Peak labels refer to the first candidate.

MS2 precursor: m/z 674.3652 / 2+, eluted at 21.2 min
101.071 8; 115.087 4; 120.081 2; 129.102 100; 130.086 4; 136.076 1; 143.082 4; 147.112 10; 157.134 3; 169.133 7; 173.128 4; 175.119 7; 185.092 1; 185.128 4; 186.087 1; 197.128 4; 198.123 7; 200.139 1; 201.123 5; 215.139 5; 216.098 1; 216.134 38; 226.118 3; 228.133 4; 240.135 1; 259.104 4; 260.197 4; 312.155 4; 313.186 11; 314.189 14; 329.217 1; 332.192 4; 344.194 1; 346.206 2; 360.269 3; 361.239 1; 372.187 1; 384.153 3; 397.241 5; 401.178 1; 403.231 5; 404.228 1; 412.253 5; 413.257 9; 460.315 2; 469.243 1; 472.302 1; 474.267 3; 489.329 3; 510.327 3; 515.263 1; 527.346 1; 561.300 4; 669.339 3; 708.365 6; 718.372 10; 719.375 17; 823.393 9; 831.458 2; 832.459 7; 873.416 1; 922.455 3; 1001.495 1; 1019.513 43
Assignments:
101.071: Q immonium
120.081: F immonium
129.102: y1-H2O+
130.086: y1-NH3+
147.112: y1+
173.128: a2+
201.123: b2+
312.155: internal PVD
313.186: internal SKP
329.217: b3+
332.192: y3+
403.231: y4+
412.253: internal SKPV
474.267: y5+
561.300: y6+
708.365: y7+
823.393: y8+
922.455: y9+
1001.495: y10-H2O+
1019.513: y10+
Candidate: ISKPVDFSAAGQK
Certainty: 99%
Modified residues: none | Elemental formula: C60H98N16O19 | Monoisotopic mass: 1346.7194 Da | Mass error: -2.6 ppm | Cleavages seen: 10 of 12 | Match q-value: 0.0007 | Neutral mass: 1346.716 Da

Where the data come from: Organism(s): Prorocentrum donghaiense. Experimental condition: material: cells (field phytoplankton); setting: coastal sea, dinoflagellate bloom area; extract: tryptic peptides, high-pH reversed-phase fraction. The protease used was trypsin. Instrument: Q Exactive HF; fragmentation: HCD.